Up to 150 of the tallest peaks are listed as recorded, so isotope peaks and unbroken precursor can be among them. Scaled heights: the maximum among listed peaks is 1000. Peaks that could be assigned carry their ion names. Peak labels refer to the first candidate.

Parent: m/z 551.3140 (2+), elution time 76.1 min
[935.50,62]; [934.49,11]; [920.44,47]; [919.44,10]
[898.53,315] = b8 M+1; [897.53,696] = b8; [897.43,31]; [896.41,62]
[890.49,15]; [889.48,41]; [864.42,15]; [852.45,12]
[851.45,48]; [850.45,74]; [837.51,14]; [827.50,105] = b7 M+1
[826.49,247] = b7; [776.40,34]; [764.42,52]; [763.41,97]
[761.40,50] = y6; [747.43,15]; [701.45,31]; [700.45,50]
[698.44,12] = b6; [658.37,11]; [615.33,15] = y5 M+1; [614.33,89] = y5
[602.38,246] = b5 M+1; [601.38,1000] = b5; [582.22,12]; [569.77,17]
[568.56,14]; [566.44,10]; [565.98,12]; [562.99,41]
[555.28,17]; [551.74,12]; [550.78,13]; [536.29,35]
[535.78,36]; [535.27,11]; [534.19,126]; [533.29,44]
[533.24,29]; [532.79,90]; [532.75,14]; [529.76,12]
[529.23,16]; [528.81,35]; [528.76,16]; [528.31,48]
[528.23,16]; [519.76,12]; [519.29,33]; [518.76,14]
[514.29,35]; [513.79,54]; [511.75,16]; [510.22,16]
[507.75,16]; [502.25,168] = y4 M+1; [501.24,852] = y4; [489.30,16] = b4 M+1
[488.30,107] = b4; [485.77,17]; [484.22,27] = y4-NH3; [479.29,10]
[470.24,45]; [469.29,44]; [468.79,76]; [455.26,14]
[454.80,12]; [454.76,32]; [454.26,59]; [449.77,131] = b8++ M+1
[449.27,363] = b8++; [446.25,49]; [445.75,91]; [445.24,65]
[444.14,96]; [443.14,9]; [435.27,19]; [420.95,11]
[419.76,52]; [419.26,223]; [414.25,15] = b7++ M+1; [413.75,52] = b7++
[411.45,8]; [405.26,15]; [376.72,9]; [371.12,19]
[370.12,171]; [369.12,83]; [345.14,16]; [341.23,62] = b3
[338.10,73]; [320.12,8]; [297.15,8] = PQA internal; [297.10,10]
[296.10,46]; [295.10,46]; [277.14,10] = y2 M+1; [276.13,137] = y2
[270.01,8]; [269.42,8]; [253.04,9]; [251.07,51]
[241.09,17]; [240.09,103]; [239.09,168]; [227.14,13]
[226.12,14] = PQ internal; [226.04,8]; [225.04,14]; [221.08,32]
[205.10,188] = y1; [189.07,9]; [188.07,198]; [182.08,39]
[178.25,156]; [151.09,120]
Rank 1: RAIFLPQAW - 99%
Modifications: none
Theoretical neutral mass: 1100.6131 Da
Precursor mass error: +0.3 ppm
Matched intensity: 55%
Source protein: Focadhesin (FOCAD, Q5VW36)
Observed mass: 1100.613 Da

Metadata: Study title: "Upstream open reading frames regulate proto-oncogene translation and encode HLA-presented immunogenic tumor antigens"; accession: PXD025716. Taxonomy: Homo sapiens. Conditions of this sample: material: CD34-enriched hematopoietic progenitor cells from mobilized blood; clinical group: benign (no hematological malignancy); extract: HLA class I peptides (W6/32 immunoaffinity); method: nano-LC-MS/MS, Orbitrap Fusion Lumos, CID, positive. Note that the peptides were measured with no protease digestion. Fragmentation: CID.